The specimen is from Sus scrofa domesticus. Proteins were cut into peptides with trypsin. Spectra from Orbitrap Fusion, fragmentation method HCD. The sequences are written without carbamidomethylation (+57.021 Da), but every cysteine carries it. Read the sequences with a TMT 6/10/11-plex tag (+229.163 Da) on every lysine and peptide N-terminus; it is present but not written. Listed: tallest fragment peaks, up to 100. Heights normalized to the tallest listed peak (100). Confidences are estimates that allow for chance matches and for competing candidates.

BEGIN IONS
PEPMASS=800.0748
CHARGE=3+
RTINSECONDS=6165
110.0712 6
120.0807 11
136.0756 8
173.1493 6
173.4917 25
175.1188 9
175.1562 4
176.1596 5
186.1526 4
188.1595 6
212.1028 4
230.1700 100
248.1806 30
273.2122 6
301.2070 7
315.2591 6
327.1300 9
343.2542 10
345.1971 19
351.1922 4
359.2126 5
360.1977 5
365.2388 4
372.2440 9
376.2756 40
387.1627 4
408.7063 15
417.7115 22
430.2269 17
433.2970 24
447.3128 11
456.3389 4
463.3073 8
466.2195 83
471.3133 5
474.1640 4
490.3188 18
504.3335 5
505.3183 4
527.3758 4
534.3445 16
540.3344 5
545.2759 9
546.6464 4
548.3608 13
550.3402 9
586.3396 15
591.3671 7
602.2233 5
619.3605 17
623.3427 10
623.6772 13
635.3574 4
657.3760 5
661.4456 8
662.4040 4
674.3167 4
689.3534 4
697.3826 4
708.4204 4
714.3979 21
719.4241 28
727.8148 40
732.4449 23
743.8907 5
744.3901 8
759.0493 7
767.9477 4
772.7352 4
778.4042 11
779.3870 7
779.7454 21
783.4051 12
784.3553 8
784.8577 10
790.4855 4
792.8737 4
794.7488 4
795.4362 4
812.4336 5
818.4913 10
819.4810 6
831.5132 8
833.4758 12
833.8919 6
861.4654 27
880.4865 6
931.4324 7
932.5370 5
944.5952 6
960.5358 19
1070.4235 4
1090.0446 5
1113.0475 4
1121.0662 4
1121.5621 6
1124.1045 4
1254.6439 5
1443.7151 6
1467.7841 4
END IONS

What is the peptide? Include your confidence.
EADRDDSGTYDLVLENK
ID confidence: confident, 99%
Next best: none

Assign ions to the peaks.
Y immonium (136.0756), tag ion (230.1700), b4^2+ (351.1922), b1 (359.2126), y1 (376.2756), DRD internal (387.1627), b5^2+ (408.7063), b6^2+ (466.2195), y2 (490.3188), b3 (545.2759), y3 (619.3605), b11^2+ (727.8148), y4 (732.4449), y12-NH3^2+ (783.4051), b12^2+ (784.3553), b12^2+ iso1 (784.8577), y5 (831.5132), b13^2+ (833.8919), b6 (931.4324), y6 (944.5952), y11 (1467.7841)

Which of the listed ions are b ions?
b1, b3, b4, b5, b6, b11, b12 and b13.

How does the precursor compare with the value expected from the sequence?
Against the calculated m/z of 800.0761, the error is -1.7 ppm.

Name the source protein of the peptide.
Titin (A0A480SN35), residues 24971 to 24987; number of other genes with the same peptide: 18.